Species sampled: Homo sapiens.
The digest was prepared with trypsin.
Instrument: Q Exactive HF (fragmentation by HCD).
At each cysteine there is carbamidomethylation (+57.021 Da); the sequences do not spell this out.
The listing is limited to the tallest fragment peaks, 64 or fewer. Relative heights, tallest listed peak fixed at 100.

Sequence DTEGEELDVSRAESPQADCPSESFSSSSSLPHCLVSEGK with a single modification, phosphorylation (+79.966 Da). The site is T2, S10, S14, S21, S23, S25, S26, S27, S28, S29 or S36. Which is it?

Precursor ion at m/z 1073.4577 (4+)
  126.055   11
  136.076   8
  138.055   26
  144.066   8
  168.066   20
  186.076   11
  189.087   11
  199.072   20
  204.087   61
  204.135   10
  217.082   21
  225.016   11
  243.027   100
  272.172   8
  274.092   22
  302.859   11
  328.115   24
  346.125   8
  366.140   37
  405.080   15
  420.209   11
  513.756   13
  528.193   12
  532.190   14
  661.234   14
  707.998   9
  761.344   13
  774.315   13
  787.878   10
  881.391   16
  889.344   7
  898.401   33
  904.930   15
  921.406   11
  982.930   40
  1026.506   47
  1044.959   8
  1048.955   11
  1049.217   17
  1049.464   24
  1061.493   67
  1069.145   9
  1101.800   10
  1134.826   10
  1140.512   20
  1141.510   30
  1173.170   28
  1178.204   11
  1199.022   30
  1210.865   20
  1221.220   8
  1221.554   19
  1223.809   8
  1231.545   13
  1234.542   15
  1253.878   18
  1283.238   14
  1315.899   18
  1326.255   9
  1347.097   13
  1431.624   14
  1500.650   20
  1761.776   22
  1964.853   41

Take b11 at 1231.545 and b13 at 1431.624: this evidence fits S14 and not S10. Putting the modification on S14 matches y25+++ at 898.401, y20++ at 1061.493 and y22++ at 1199.022; putting it on S21 does not. y25+++ at 898.401, y20++ at 1061.493 and y22++ at 1199.022 can be explained by S14 but not by S23. Position of the modification: S14. Written out: DTEGEELDVSRAES[Phospho]PQADCPSESFSSSSSLPHCLVSEGK.

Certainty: 0.95
Fragment matches: y2 at 204.135; y4 at 420.209; y9 at 1026.506; y9++ at 513.756; y15++ at 787.878; y17++ at 904.930; y20++ at 1061.493; y20+++ at 707.998; y21++ at 1141.510; y21+++ at 761.344; y22++ at 1199.022; y23++ at 1234.542; y25++ at 1347.097; y25+++ at 898.401; y30+++ at 1101.800; y31+++ at 1134.826; y32+++ at 1173.170; y33+++ at 1210.865; y34+++ at 1253.878; y36+++ at 1315.899; b2 at 217.082; b3 at 346.125; b5 at 532.190; b6 at 661.234; b7 at 774.315; b8 at 889.344; b11 at 1231.545; b13 at 1431.624; b2-H2O at 199.072; b3-H2O at 328.115; b14-H3PO4 at 1500.650; a2 at 189.087; precursor-H3PO4++++ at 1048.955